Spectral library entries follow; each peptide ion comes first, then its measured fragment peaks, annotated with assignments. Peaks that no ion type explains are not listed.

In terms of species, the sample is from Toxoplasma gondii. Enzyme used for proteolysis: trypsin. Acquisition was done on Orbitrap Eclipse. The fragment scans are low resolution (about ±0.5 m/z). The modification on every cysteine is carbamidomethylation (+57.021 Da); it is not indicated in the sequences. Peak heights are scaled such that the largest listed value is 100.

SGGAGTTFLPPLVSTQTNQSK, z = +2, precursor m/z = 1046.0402
- 330.29,3 = b5+
- 413.28,6 = b6-H2O+
- 431.27,3 = b6+
- 476.28,4 = y4+
- 514.27,6 = b7-H2O+
- 577.41,5 = y5+
- 650.66,16 = y12++
- 661.36,16 = b8-H2O+
- 679.40,4 = b8+
- 705.50,4 = y6+
- 774.45,15 = b9-H2O+
- 792.36,4 = b9+
- 806.47,5 = y7+
- 893.54,14 = y8+
- 894.50,5 = y8+ isotope
- 992.60,7 = y9+
- 1105.73,4 = y10+
- 1202.69,8 = y11+
- 1203.69,6 = y11+ isotope
- 1281.78,6 = y12-H2O+
- 1282.82,10 = y12-NH3+
- 1283.84,6 = y12-NH3+ isotope
- 1299.83,100 = y12+
- 1300.83,76 = y12+ isotope
- 1412.84,10 = y13+
- 1413.91,6 = y13+ isotope
- 1560.00,3 = y14+
- 1561.10,3 = y14+ isotope
Est. probability: 0.99

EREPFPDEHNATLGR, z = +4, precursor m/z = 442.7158
- 110.05,100 = imm. H
- 120.08,27 = imm. F
- 175.18,28 = y1+
- 384.69,13 = y7++
- 415.24,14 = b3+
- 512.34,26 = b4+
- 513.36,7 = b4+ isotope
- 517.36,14 = y5+
- 555.53,18 = y10++
- 631.38,24 = y6+
- 632.40,10 = y6+ isotope
- 768.47,10 = y7+
Est. probability: 0.99

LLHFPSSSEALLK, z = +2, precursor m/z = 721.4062
- 110.07,33 = imm. H
- 129.15,15 = y1-H2O+
- 147.07,11 = y1+
- 199.22,9 = a2+
- 260.22,9 = y2+
- 346.27,12 = b3-H2O+
- 364.28,78 = b3+
- 365.27,20 = b3+ isotope
- 444.24,10 = y4+
- 483.33,15 = a4+
- 511.47,27 = b4+
- 512.38,10 = b4+ isotope
- 608.55,33 = b5+
- 609.41,12 = b5+ isotope
- 712.54,11 = precursor-H2O++
- 931.65,100 = y9+
- 932.60,70 = y9+ isotope
- 1069.70,9 = b10+
- 1078.67,30 = y10+
- 1079.70,23 = y10+ isotope
Est. probability: 0.99